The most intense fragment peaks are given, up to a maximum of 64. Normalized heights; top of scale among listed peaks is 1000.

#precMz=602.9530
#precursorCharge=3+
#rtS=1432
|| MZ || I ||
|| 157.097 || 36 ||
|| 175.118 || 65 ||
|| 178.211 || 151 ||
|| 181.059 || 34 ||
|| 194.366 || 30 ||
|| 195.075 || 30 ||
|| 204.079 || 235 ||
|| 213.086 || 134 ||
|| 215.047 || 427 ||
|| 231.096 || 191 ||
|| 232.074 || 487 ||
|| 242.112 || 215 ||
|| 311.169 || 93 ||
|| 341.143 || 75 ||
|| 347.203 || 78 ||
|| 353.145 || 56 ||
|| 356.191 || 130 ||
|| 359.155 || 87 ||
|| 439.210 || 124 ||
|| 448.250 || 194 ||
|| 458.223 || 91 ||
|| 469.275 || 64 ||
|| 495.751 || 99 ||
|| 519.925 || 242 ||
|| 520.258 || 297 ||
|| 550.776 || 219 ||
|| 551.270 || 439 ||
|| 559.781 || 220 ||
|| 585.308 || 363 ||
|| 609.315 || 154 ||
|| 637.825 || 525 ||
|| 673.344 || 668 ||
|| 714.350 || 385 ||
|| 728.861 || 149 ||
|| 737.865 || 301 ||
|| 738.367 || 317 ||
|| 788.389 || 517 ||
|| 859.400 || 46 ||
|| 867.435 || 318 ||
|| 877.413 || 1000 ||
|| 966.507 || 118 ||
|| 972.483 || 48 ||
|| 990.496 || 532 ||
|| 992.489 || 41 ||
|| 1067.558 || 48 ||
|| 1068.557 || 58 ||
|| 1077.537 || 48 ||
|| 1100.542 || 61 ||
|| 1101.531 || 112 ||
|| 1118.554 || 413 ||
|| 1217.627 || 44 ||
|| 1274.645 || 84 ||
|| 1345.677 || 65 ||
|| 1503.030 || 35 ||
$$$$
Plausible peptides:
- AC[+57.0215]TEAGVQIYEHTTAR (99%)
Error: +0.3 ppm
Matched intensity: 78%
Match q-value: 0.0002
Observed mass: 1805.837 Da
Residues whose order the peaks leave open: A1-C2, T14-A15
Annotation: y1 175.118; y3 347.203; y4 448.250; y5 585.308; y6 714.350; y7 877.413; y7^2 439.210; y8 990.496; y8^2 495.751; y9 1118.554; y9^2 559.781; y10 1217.627; y10^2 609.315; y11 1274.645; y11^2 637.825; y12 1345.677; y12^2 673.344; y13^2 737.865; y14^2 788.389; b2 232.074; y7-H2O 859.400; y8-H2O 972.483; y9-H2O 1100.542; y9-NH3 1101.531; y9-H2O^2 550.776; y9-NH3^2 551.270; y13-H2O^2 728.861; a2 204.079; int. GV 157.097; int. TE-H2O 213.086; int. TE 231.096; int. AGVQ 356.191; int. TEAG 359.155; y13^2 M+1 738.367

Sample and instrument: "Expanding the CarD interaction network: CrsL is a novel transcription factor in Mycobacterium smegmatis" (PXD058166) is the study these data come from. Material from Mycolicibacterium smegmatis was analysed. Experimental condition: material: cells; genotype: CarD-FLAG; treatment: anhydrotetracycline induction; dose: 1 ng/mL anhydrotetracycline; time: stationary phase (24 h); medium: Middlebrook 7H9 with 0.2% glycerol and 0.05% Tween 80; extract: anti-FLAG immunoprecipitation eluate. Proteolytic enzyme: trypsin. MS2 spectra: HCD, acquired on Orbitrap Fusion Lumos.